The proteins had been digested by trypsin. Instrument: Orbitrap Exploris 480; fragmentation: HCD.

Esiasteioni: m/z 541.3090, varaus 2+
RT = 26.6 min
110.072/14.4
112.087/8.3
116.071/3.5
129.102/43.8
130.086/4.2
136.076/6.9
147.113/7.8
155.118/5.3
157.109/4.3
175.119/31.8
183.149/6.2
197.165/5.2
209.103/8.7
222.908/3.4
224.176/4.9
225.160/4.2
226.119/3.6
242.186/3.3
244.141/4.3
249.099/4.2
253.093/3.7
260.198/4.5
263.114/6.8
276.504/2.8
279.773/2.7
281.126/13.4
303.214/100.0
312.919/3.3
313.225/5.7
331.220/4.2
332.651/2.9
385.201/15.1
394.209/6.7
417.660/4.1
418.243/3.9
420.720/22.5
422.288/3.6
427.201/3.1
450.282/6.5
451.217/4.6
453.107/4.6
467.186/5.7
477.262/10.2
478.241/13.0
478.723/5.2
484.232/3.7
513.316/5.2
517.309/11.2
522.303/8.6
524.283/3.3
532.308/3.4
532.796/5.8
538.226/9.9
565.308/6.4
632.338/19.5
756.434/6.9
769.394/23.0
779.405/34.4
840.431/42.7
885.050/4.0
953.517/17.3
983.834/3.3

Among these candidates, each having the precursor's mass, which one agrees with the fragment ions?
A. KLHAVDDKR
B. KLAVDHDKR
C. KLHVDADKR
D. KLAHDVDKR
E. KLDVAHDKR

The answer is KLAHDVDKR, option D. Tally of matched b and y ions: 11 for A, 12 for B, 9 for C, 16 for D and 9 for E.

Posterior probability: 99%
Assignments:
110.072,Imm-H
112.087,Imm-R-17
157.109,y1-18
175.119,y1
209.103,internal-AH
224.176,b2-18
225.160,b2-17
242.186,b2
253.093,internal-HD
303.214,y2
313.225,b3
385.201,y6^2+
418.243,y3
420.720,y7^2+
422.288,a4
450.282,b4
467.186,internal-HDVD
477.262,y8^2+
517.309,y4
532.308,precursor-18^2+
532.796,precursor-17^2+
565.308,b5
632.338,y5
769.394,y6
779.405,b7
840.431,y7
953.517,y8